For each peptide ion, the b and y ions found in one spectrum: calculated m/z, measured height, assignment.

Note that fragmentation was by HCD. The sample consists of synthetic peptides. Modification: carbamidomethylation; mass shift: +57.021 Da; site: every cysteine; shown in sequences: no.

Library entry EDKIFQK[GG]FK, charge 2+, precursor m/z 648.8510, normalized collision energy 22
147.113[20] = y1
294.181[11] = y2
373.172[14] = b3
486.256[35] = b4
526.816[61] = y7^2+
536.319[12] = y3
575.798[5] = b8^2+
584.330[38] = y8^2+
633.324[8] = b5
664.378[22] = y4
761.383[7] = b6
811.446[100] = y5
924.530[48] = y6
1003.521[14] = b7
1150.589[15] = b8

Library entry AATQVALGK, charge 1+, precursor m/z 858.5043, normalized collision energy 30
143.081[7] = b2
147.113[6] = y1
204.134[19] = y2
244.129[10] = b3
317.218[42] = y3
372.188[45] = b4
388.255[100] = y4
471.256[71] = b5
487.324[41] = y5
542.293[85] = b6
615.382[12] = y6
655.377[28] = b7
712.399[10] = b8
716.430[16] = y7
787.467[2] = y8

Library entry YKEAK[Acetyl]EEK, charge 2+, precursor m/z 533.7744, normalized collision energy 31
147.113[30] = y1
276.155[4] = y2
292.166[17] = b2
405.198[4] = y3
421.208[9] = b3
452.243[35] = y7^2+
575.304[7] = y4
646.341[28] = y5
775.383[100] = y6
791.393[10] = b6
903.478[14] = y7
920.436[3] = b7

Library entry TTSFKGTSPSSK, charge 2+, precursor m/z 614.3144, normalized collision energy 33
147.113[21] = y1
203.103[36] = b2
234.145[27] = y2
290.135[11] = b3
321.177[8] = y3
396.217[14] = y8^2+
418.230[40] = y4
437.203[5] = b4
469.751[16] = y9^2+
505.262[17] = y5
513.267[57] = y10^2+
563.791[28] = y11^2+
565.298[6] = b5
606.309[11] = y6
663.331[100] = y7
723.367[4] = b7
791.426[51] = y8
810.399[13] = b8
938.494[26] = y9
994.484[4] = b10
1025.526[52] = y10
1081.516[4] = b11
1126.574[2] = y11